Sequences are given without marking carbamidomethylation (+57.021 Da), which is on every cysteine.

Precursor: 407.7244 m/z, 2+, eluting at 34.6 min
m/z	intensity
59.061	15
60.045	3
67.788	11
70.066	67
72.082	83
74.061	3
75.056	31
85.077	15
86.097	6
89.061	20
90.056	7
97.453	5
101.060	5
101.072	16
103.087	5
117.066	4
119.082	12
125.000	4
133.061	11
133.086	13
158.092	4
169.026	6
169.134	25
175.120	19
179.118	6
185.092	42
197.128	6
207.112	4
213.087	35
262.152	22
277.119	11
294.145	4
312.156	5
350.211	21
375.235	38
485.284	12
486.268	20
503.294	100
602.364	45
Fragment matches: 175.120 y1 | 262.152 y2 | 375.235 y3 | 503.294 y4 | 602.364 y5 | 350.211 y6^2 | 213.087 b2 | 312.156 b3 | 158.092 y1-17 | 485.284 y4-18 | 486.268 y4-17 | 294.145 b3-18 | 185.092 a2 | 169.134 internal PV-28 | 197.128 internal PV | 60.045 immonium S | 70.066 immonium P | 72.082 immonium V | 86.097 immonium L/I | 101.072 immonium Q
Top hit: DPVQISR
Probability: 99%
Elemental formula: C34H59N11O12
Precursor error: -0.3 ppm
Intensity explained: 75%
Backbone bonds with an ion: 6 of 6
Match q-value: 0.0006
From protein: Uncharacterized protein (CHLRE_02g077850v5, A0A2K3E0A7)
Taxon: Chlamydomonas reinhardtii
Precursor neutral mass: 813.434 Da

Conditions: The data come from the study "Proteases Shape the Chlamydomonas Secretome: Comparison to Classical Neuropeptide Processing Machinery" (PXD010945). Species: Chlamydomonas reinhardtii. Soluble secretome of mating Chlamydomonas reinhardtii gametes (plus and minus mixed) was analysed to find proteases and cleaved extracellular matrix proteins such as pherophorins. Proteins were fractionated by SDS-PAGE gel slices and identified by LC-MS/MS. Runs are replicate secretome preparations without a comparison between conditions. Proteins were cut into peptides with trypsin. The measurements were made on Orbitrap Fusion.